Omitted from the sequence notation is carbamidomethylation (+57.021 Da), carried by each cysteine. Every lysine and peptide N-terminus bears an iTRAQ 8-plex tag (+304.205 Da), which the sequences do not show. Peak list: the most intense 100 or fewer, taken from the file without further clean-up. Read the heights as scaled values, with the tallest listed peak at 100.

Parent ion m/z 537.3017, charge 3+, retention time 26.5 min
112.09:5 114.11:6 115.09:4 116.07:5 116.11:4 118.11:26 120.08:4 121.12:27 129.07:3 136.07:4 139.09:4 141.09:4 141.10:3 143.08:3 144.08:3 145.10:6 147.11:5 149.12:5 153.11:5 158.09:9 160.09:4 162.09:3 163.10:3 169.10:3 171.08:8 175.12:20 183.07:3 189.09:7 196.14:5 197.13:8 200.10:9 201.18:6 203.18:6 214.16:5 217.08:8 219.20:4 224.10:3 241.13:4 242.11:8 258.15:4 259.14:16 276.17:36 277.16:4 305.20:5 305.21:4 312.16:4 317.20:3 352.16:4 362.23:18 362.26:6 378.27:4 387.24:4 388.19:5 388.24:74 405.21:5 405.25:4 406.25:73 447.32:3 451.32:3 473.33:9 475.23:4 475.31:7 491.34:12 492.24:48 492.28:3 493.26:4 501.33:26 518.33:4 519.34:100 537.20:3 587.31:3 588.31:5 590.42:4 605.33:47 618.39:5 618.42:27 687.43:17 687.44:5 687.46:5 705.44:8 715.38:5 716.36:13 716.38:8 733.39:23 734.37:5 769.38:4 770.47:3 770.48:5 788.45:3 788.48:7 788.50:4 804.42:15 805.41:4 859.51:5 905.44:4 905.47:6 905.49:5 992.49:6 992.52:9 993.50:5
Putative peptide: TIVSTAQISETR, almost certain, 99%
Calculated monoisotopic mass: 1608.8990 Da
Matched intensity: 63%
Backbone bonds with an ion: 11 of 11
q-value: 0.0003
Observed mass: 1608.883 Da
Order not shown by the fragments: none
Assigned peaks: y1 (175.12), y2 (276.17), y3 (405.21), y4 (492.24), y5 (605.33), y6 (733.39), y7 (804.42), y8 (905.47), y9 (992.49), b1 (406.25), b2 (519.34), b3 (618.42), b4 (705.44), y1-NH3 (158.09), y2-H2O (258.15), y2-NH3 (259.14), y3-NH3 (388.19), y5-H2O (587.31), y5-NH3 (588.31), y6-H2O (715.38), y6-NH3 (716.36), b2-H2O (501.33), b4-H2O (687.43), b5-H2O (788.48), b6-H2O (859.51), a1 (378.27), a2 (491.34), a3 (590.42), ST-H2O internal (171.08), ST internal (189.09), AQ internal (200.10), imm R-NH3 (112.09), cleaved tag (305.21), reporter (114.11), reporter (116.11), reporter (118.11), reporter (121.12)

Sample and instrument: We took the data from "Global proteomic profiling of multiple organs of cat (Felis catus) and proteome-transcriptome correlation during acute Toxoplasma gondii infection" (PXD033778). Origin (species): Felis catus. The sample: time: 7 days post-infection. Proteolysis was carried out with trypsin. MS used: TripleTOF 5600.